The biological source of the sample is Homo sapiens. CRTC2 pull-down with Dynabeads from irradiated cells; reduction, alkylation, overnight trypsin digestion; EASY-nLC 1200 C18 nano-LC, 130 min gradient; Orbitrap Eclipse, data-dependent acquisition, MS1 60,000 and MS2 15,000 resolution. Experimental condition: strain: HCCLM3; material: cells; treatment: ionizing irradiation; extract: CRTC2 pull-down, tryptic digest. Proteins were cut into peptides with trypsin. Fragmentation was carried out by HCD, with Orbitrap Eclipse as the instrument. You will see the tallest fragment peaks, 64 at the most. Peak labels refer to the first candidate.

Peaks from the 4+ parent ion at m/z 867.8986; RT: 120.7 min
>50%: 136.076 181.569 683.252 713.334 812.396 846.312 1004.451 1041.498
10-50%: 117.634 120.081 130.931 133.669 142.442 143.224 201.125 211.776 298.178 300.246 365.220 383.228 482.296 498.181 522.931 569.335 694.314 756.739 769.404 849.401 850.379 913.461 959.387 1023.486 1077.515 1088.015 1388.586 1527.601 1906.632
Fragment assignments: 683.252 -> y5, 846.312 -> y6, 959.387 -> y7, 1004.451 -> y17 2+, 713.334 -> b6, 812.396 -> b7, 1041.498 -> b9, 1023.486 -> b9-H2O, 913.461 -> b17-H2O 2+, 201.125 -> int(VT), 383.228 -> int(SVPV), 482.296 -> int(PVSVV), 569.335 -> int(PVSVVS), 120.081 -> Imm-F, 136.076 -> Imm-Y
Candidate sequences: {"DAFEHIVTQFSSVPVSVVSDSYDIYNAC(+119.00)EK": "less likely, 35%", "anything else": "more likely than not, 65%"}